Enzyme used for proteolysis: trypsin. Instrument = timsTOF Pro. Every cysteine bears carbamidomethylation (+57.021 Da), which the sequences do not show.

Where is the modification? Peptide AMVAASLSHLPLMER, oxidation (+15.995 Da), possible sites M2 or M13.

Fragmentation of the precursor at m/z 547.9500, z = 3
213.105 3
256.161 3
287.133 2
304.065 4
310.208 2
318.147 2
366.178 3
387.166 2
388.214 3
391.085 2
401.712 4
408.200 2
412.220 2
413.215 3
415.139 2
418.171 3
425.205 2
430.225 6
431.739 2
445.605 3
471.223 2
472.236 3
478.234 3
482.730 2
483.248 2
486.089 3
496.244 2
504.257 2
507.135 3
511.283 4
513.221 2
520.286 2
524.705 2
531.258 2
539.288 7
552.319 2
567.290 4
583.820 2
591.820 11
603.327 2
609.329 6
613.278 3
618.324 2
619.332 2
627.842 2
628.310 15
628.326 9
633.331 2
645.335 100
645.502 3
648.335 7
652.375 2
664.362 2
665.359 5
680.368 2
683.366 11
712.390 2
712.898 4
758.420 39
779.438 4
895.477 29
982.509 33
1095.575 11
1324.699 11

The modification is placed on M2, which gives AM[Oxidation]VAASLSHLPLMER. y5 at 645.335, y6 at 758.420 and y8 at 982.509 will fit M2 but will not fit M13.

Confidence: 0.99
Annotated peaks:
645.335,y5
758.420,y6
895.477,y7
982.509,y8
591.820,y10^2+
1324.699,y12
712.390,y13^2+
318.147,b3
287.133,y2-NH3
418.171,y3-NH3
531.258,y4-NH3
628.310,y5-NH3
483.248,y8-NH3^2+
618.324,y11-H2O^2+
683.366,b8-CH4SO
471.223,internal PLME